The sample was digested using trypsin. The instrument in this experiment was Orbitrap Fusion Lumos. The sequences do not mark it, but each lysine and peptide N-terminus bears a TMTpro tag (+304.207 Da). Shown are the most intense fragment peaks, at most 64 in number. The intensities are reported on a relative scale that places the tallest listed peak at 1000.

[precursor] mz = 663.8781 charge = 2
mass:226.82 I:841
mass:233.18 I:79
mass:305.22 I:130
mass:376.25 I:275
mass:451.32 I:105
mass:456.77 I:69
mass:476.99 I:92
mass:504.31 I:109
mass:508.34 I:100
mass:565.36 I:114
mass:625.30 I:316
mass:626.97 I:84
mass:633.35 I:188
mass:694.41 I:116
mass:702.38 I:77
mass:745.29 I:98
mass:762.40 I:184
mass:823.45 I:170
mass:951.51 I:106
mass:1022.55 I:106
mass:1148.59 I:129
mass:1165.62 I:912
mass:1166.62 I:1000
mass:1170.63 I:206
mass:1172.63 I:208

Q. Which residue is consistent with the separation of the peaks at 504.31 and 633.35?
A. gap=129.04; residue=glutamine (Q) with deamidation; residue mass=129.04

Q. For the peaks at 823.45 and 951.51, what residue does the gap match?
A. The two peaks differ by 128.06; this matches glutamine (Q), residue mass 128.06.

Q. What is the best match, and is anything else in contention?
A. AQQ(+0.98)EGGK, very strong, 99%

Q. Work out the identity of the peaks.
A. 451.32 is y1, 508.34 is y2, 565.36 is y3, 694.41 is y4, 823.45 is y5, 951.51 is y6, 376.25 is b1, 504.31 is b2, 633.35 is b3, 762.40 is b4, 305.22 is whole tag

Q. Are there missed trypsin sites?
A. No missed cleavages.

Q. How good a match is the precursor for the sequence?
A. The error is -1.5 ppm relative to the theoretical m/z of 663.8791.